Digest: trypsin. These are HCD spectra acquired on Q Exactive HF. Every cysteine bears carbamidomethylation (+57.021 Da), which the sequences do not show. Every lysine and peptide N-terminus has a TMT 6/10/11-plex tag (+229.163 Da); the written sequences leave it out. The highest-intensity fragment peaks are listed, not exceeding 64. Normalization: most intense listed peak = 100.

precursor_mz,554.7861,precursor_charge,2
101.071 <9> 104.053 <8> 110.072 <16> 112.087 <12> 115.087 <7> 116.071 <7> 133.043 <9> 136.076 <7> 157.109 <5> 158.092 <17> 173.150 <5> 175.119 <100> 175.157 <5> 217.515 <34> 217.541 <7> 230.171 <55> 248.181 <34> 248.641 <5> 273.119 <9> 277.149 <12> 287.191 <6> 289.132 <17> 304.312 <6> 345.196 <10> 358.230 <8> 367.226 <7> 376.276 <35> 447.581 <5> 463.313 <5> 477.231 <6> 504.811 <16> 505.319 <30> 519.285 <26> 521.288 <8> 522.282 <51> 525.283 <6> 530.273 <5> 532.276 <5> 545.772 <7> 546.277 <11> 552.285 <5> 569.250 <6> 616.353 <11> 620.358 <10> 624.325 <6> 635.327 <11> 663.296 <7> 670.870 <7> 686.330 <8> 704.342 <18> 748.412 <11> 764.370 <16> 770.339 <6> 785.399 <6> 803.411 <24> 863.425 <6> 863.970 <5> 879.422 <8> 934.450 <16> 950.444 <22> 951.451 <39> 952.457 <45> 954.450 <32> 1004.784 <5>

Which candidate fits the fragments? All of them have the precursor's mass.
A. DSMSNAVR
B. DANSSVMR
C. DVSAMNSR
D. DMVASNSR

Option B. b and y ions matched to peaks: 4 for A, 7 for B, 4 for C and 4 for D.

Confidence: highly likely
Ions assigned: y1+ at 175.12; intact tag at 230.17; b6+ at 803.41; b5+ at 704.34; y1-NH3+ at 158.09; y2-NH3+ at 289.13; y7+ at 764.37; b7+ at 934.45; imm R-NH3 at 112.09; p-NH3++ at 546.28; b1+ at 345.20; int ANS at 273.12; imm M at 104.05; b5-H2O+ at 686.33; p-H2O++ at 545.77; b6-H2O+ at 785.40; b3+ at 530.27; y1-H2O+ at 157.11